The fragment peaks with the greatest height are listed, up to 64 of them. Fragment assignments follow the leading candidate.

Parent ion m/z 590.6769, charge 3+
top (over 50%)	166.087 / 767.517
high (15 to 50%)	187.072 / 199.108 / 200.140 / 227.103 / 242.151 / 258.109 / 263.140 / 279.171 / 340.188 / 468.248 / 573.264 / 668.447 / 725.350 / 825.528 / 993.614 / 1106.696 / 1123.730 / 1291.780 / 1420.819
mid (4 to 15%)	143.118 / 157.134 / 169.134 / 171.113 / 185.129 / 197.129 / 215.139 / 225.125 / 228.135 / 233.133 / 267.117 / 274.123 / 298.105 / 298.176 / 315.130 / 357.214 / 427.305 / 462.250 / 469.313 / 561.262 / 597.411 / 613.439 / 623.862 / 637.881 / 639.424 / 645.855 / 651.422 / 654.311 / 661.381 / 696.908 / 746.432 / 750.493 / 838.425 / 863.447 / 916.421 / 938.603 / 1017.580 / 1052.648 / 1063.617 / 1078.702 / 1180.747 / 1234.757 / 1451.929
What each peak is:
mz,ion
166.087,y1
279.171,y2
171.113,b2
427.305,b4
668.447,b6
767.517,b7
993.614,b9
1106.696,b10
1234.757,b11
1291.780,b12
1420.819,b13
746.432,b14++
651.422,b6-NH3
750.493,b7-NH3
637.881,b12-NH3++
143.118,a2
1078.702,a10
258.109,GEA internal
315.130,QGE internal
340.188,PEL internal
468.248,PELQ internal
469.313,KIQV internal
654.311,PELQGE internal
Sequences that fit:
1) VAKKIQVPELQGEALF (0.99)
PTMs: none
Molecular formula: C82H136N20O23
Intensity explained: 51%
Bonds covered: 11 of 15
Source protein: rRNA methyltransferase 1, mitochondrial (CELE_Y45F3A.9, Q9XWY8)
Stretches of unproven order: V1-A2, I5-Q6, P8-E9

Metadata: Sampled organism(s): Caenorhabditis elegans. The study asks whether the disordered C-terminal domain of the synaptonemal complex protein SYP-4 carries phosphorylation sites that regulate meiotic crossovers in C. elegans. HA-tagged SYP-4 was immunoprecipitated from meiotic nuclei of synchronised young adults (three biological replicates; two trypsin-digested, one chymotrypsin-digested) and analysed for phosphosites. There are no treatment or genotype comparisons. The protease used was chymotrypsin.